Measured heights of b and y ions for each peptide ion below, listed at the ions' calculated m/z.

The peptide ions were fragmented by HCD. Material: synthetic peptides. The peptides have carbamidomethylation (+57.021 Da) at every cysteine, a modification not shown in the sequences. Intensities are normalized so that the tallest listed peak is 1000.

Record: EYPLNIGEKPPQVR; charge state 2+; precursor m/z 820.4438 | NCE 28
```text
175.119[40] [y1]
293.113[50] [b2]
390.166[20] [b3]
455.759[10] [y8++]
499.299[30] [y4]
512.301[20] [y9++]
569.322[100] [y10++]
596.352[440] [y5]
617.293[40] [b5]
625.864[20] [y11++]
674.391[1000] [y12++]
724.446[110] [y6]
730.377[50] [b6]
755.922[90] [y13++]
853.489[50] [y7]
910.510[430] [y8]
1023.595[130] [y9]
1137.637[110] [y10]
1250.722[40] [y11]
1347.774[90] [y12]
```

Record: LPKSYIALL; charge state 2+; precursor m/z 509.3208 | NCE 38
```text
132.102[560] [y1]
211.144[100] [b2]
245.186[370] [y2]
295.171[20] [b5++]
339.239[110] [b3]
426.271[80] [b4]
589.334[330] [b5]
702.419[330] [b6]
773.456[1000] [b7]
807.497[20] [y7]
886.540[100] [b8]
904.550[20] [y8]
```

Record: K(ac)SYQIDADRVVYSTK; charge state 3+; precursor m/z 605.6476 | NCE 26
```text
147.113[40] [y1]
248.160[30] [y2]
258.145[180] [b2]
335.193[30] [y3]
421.208[70] [b3]
426.751[40] [y7++]
498.256[40] [y4]
519.783[140] [y9++]
549.267[40] [b4]
560.275[20] [b9++]
577.296[150] [y10++]
597.324[10] [y5]
609.809[30] [b10++]
633.838[220] [y11++]
659.344[20] [b11++]
662.351[40] [b5]
697.867[290] [y12++]
777.378[20] [b6]
779.399[1000] [y13++]
784.391[10] [b13++]
822.915[730] [y14++]
852.494[10] [y7]
1038.558[10] [y9]
1153.585[20] [y10]
1266.669[10] [y11]
```

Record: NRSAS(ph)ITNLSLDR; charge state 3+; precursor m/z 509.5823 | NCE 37
```text
175.119[440] [y1]
271.151[80] [b2]
290.146[110] [y2]
358.183[40] [b3]
403.230[400] [y3]
429.220[170] [b4]
490.262[1000] [y4]
603.346[380] [y5]
717.389[320] [y6]
818.437[70] [y7]
924.393[20] [b8]
```

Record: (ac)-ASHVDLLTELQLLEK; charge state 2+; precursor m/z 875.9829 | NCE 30
```text
147.113[160] [y1]
276.155[140] [y2]
338.146[1000] [b3]
389.239[180] [y3]
437.214[480] [b4]
502.324[150] [y4]
504.753[50] [b9++]
552.241[460] [b5]
561.295[120] [b10++]
625.325[50] [b11++]
630.382[100] [y5]
665.325[450] [b6]
681.867[70] [b12++]
743.466[140] [y6]
775.943[170] [y13++]
778.409[250] [b7]
819.459[140] [y14++]
872.509[110] [y7]
879.457[70] [b8]
973.556[350] [y8]
1008.500[170] [b9]
1086.641[260] [y9]
1121.584[140] [b10]
1199.725[140] [y10]
1249.642[150] [b11]
1314.751[580] [y11]
1362.726[90] [b12]
1413.820[250] [y12]
```

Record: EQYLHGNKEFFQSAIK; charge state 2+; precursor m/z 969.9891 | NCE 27
```text
258.108[10] [b2]
260.197[10] [y2]
418.266[20] [y4]
421.172[30] [b3]
671.315[20] [b5]
703.365[40] [y12++]
759.907[20] [y13++]
840.394[30] [b14++]
841.438[30] [y14++]
896.936[40] [b15++]
970.474[1000] [b8]
1268.663[50] [y11]
1405.722[40] [y12]
```

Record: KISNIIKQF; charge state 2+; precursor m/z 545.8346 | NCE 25
```text
166.086[214] [y1]
242.186[214] [b2]
294.145[428] [y2]
422.240[428] [y3]
463.295[786] [b8++]
535.324[214] [y4]
556.345[357] [b5]
669.429[571] [b6]
762.451[71] [y6]
797.524[1000] [b7]
849.483[643] [y7]
962.567[286] [y8]
```

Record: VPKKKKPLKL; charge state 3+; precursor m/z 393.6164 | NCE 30
```text
132.102[70] [y1]
197.128[30] [b2]
235.670[60] [y4++]
260.197[130] [y2]
355.258[50] [b6++]
427.813[30] [y7++]
470.334[160] [y4]
491.860[180] [y8++]
524.374[50] [b9++]
540.387[1000] [y9++]
598.429[70] [y5]
726.524[60] [y6]
854.619[180] [y7]
982.714[30] [y8]
```